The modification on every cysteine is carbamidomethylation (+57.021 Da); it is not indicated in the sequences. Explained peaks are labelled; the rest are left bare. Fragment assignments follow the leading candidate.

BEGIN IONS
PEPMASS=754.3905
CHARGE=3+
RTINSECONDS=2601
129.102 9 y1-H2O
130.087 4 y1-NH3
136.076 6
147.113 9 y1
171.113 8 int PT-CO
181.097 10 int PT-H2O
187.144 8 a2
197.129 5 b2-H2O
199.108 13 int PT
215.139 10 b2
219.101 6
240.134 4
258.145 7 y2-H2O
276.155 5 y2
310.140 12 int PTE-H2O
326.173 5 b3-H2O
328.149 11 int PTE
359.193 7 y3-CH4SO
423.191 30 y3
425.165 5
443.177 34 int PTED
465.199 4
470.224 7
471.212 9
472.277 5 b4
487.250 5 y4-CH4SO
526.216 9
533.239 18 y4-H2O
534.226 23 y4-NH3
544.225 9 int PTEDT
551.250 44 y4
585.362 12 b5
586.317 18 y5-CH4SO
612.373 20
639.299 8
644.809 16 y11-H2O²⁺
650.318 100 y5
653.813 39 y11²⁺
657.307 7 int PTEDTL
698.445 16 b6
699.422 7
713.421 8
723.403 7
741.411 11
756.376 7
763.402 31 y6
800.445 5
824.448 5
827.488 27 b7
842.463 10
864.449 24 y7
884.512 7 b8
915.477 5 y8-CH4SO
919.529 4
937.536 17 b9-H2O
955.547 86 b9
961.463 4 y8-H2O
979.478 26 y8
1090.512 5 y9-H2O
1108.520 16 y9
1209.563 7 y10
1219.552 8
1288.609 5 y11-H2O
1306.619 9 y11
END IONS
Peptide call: LTEKLLEGAPTEDTLVQM[Oxidation]EK, 99%
Theoretical neutral mass: 2260.1508 Da; Order not shown by the fragments: L1-T2, E3-K4

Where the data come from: The sample was obtained from Homo sapiens. Enzyme: trypsin. Which fragmentation method? HCD.